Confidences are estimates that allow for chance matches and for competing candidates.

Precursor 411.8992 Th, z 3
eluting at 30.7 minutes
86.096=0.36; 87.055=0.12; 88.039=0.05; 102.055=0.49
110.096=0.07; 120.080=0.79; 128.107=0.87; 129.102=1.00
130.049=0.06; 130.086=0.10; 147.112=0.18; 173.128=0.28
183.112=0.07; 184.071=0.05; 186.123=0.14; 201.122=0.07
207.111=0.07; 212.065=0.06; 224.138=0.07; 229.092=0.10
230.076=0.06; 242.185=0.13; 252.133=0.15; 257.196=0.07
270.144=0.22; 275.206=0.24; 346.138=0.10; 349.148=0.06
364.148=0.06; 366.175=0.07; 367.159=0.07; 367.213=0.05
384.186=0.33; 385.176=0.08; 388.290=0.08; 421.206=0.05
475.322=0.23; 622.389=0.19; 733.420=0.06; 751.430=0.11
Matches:
* (ac)-LNNVEFSLKK: 0.80
Measured neutral mass: 1232.676 Da
Fragment matches:
86.096 L/I immonium
87.055 N immonium
102.055 E immonium
120.080 F immonium
128.107 a1+
129.102 y1-H2O+
130.086 y1-NH3+
147.112 y1+
173.128 int(SL-CO)
183.112 int(SL-H2O)
201.122 int(SL)
229.092 int(NN)
242.185 int(LK)
252.133 b2-H2O+
257.196 y2-H2O+
270.144 b2+
275.206 y2+
346.138 int(EFS-H2O)
364.148 int(EFS)
366.175 b3-H2O+
367.159 b3-NH3+
367.213 y6-H2O++
384.186 b3+
388.290 y3+
475.322 y4+
622.389 y5+
733.420 y6-H2O+
751.430 y6+

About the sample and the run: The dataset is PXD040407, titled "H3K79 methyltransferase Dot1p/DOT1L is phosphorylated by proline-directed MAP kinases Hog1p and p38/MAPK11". Taxon: Saccharomyces cerevisiae. Experimental condition: material: purified Dot1p protein (gel band). Digestion protease: trypsin. MS/MS acquired on Q Exactive HF.